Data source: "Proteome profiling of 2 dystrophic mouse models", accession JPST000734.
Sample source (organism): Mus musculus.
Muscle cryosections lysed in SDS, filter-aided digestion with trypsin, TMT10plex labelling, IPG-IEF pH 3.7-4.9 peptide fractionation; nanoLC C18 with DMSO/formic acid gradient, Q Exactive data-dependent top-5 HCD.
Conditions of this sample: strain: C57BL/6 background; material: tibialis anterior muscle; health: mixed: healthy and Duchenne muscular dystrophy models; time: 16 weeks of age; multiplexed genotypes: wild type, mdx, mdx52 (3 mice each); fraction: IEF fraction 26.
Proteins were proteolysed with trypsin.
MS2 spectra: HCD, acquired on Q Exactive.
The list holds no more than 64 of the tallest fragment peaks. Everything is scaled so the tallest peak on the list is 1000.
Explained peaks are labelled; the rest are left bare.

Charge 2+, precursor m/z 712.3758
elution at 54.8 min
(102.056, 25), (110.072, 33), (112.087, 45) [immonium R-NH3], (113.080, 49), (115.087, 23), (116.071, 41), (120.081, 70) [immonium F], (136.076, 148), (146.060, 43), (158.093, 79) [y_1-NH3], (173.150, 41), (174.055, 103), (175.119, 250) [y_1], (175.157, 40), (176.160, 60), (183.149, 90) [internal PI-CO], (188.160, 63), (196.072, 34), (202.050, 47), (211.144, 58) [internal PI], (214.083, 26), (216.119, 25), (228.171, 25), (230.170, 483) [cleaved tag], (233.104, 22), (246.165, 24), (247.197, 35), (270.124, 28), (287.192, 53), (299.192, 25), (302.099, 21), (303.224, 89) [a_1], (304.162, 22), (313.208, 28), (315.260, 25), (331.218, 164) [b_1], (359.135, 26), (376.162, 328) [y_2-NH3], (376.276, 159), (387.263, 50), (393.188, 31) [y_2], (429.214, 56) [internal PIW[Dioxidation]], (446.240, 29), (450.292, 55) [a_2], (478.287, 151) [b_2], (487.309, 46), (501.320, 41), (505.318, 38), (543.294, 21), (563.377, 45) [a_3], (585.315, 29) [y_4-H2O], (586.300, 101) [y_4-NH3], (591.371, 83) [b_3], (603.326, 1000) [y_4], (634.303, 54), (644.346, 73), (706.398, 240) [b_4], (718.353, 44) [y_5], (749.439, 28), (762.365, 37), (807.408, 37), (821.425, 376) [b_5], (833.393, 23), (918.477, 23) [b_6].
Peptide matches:
* [TMT6plex]-TFLDDPIW[Dioxidation]R - probable
PTMs: a TMT 6/10/11-plex tag on the N-terminus and dioxidation on W8 | Molecular formula: C63[13C]4H99N14[15N]O19 | Intensity explained: 69% | Backbone bonds with an ion: 8 of 8 | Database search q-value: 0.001 | Order taken from the database: none